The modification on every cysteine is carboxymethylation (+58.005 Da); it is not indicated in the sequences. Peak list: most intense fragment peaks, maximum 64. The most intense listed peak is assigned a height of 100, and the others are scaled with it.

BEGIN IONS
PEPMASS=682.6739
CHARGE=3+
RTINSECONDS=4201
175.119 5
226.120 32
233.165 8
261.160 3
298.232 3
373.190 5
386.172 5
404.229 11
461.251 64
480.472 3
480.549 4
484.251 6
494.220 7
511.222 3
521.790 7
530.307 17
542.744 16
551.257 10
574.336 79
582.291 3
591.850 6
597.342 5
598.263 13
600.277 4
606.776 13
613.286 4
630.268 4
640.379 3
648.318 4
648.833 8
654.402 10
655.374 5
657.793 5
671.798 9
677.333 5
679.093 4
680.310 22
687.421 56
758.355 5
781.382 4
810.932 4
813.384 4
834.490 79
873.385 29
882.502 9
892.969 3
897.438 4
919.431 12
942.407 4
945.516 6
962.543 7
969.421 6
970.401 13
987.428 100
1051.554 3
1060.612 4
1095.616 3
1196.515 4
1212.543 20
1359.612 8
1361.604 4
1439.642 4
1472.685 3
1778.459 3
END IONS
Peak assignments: {"y1": 175.119, "y4": 404.229, "y5": 461.251, "y6": 574.336, "y7": 687.421, "y8": 834.490, "y9": 962.543, "y10(2+)": 530.307, "b4": 484.251, "b5": 597.342, "b6": 758.355, "b7": 873.385, "b8": 987.428, "b8(2+)": 494.220, "b9(2+)": 542.744, "b10": 1212.543, "b10(2+)": 606.776, "b11": 1359.612, "b11(2+)": 680.310, "b12": 1472.685, "y9-NH3": 945.516, "y10-NH3(2+)": 521.790, "b8-H2O": 969.421, "b8-NH3": 970.401, "b10-NH3(2+)": 598.263, "b11-NH3(2+)": 671.798, "internal PQ": 226.120, "internal FI-CO": 233.165, "internal FI": 261.160, "internal PQF": 373.190}
Candidate sequences:
1) RPTEICDNPQFIIGGATR 99%
PTMs: only the fixed ones | Chemical formula: C87H140N26O29S | Theoretical neutral mass: 2045.0000 Da | Mass error: -0.1 ppm | Intensity explained: 80% | Cleavages seen: 12 of 17 | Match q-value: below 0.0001 | Residues the ladder does not order: R1-E4, G15-T17

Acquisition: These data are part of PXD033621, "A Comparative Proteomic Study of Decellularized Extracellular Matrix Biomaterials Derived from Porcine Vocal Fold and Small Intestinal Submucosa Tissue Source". The sample was taken from Sus scrofa. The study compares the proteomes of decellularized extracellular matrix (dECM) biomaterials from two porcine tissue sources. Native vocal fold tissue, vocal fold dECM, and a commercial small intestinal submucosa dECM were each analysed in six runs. Sample details: material: vocal fold; treatment: native (not decellularized). Proteins were digested with trypsin. MS instrument: Orbitrap Fusion.